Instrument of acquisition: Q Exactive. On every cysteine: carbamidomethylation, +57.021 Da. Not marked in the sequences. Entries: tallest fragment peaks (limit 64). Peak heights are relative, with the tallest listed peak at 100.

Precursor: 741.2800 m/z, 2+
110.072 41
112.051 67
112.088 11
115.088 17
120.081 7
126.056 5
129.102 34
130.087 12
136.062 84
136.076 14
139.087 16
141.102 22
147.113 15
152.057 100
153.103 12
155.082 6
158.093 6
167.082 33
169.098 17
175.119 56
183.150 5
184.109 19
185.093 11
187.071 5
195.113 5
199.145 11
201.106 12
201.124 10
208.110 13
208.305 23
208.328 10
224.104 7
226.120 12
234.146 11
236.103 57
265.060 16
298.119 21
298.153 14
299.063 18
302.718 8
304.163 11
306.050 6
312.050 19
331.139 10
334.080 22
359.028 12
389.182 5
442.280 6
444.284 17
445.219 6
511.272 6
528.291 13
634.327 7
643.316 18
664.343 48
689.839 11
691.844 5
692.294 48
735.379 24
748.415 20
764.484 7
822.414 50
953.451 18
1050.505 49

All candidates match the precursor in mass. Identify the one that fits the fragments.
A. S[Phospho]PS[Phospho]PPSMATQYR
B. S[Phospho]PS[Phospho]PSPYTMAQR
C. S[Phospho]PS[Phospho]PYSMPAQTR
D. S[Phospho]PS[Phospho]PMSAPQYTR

Option D, S[Phospho]PS[Phospho]PMSAPQYTR.

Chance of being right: 99%
Peak annotations:
imm(R-NH3) 112.088
imm(Y) 136.076
y1-NH3 158.093
b2-H3PO4 167.082
y1 175.119
b2 265.060
b3-H3PO4 334.080
int. PQY 389.182
y5 664.343
parent-H3PO4++ 692.294
y6 735.379
y7 822.414
y8 953.451
y9 1050.505